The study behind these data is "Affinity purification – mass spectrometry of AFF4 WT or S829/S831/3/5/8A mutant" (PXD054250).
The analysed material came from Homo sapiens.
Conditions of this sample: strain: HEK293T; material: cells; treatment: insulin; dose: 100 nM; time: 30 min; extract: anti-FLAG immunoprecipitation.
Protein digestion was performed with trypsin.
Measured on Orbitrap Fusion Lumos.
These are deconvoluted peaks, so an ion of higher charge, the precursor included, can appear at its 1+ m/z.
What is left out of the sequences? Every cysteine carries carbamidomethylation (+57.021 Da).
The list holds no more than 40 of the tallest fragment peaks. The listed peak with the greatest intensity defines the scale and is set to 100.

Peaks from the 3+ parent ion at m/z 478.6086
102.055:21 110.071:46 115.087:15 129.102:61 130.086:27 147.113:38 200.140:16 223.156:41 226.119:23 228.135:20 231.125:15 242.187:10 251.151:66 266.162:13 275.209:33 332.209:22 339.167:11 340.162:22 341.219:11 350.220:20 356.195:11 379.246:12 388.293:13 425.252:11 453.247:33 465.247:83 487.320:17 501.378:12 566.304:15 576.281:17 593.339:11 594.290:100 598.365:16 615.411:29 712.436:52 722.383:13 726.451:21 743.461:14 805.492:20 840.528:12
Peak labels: none
Putative IDs: no reliable match
Neutral mass: 1432.804 Da